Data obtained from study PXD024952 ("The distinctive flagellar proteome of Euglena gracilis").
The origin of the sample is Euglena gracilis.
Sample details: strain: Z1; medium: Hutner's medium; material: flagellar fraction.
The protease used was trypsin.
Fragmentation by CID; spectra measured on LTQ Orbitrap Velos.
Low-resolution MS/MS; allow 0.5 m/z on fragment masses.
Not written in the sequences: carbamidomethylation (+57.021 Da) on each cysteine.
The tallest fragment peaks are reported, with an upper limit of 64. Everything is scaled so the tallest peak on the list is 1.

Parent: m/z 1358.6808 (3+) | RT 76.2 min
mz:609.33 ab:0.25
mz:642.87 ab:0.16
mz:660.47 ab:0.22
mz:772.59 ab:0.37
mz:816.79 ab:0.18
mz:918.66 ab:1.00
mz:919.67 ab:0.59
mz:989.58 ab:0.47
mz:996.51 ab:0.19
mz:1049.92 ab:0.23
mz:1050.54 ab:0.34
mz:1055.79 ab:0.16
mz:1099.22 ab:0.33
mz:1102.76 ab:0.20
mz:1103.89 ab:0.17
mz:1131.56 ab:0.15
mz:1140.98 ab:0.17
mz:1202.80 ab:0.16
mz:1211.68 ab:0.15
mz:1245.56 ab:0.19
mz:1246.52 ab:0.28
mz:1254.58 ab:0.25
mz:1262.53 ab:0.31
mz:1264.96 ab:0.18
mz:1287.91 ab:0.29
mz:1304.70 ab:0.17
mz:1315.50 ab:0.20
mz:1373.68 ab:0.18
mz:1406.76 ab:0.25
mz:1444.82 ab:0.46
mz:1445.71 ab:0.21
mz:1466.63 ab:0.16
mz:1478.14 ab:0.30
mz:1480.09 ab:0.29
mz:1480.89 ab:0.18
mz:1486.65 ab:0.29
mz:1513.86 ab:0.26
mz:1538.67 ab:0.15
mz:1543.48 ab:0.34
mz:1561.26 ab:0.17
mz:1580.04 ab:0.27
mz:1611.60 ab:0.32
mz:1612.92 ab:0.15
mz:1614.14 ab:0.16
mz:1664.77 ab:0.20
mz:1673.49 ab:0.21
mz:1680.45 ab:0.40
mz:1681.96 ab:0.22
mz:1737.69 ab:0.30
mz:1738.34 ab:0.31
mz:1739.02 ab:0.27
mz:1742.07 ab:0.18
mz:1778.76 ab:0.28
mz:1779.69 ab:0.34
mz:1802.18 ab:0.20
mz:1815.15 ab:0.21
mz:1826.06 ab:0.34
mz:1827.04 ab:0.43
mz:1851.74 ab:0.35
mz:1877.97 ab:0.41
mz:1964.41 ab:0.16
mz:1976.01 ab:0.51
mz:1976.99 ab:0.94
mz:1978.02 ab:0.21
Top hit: TIVMGVNHTEYQASMDVVSNASCTTN[Deamidated]CLAPLVHVLLK, 45% or TIVMGVNHTEYQASMDVVSN[Deamidated]ASCTTNCLAPLVHVLLK, 20% or TIVMGVNHTEYQ[Deamidated]ASMDVVSNASCTTNCLAPLVHVLLK, 20%
Protein match: Glyceraldehyde-3-phosphate dehydrogenase (gapC, Q43311) | Residues: 144-180
Assigned peaks (top candidate): y5 at 609.33 | y8 at 918.66 | y8 M+1 at 919.67 | y9 at 989.58 | y19++ at 1049.92 | y10 at 1102.76 | y10 M+1 at 1103.89 | b11 at 1245.56 | y34+++ at 1254.58 | y11 at 1262.53 | b12 at 1373.68 | b13 at 1444.82 | b13 M+1 at 1445.71 | b27++ at 1486.65 | b14-H2O at 1513.86 | b28++ at 1543.48 | y28++ at 1561.26 | y14 at 1580.04 | y29++ at 1611.60 | y30++ at 1680.45 | y31++ at 1737.69 | b33++ at 1802.18 | y16 at 1827.04 | b34++ at 1851.74 | b36++ at 1964.41 | b18 at 1976.01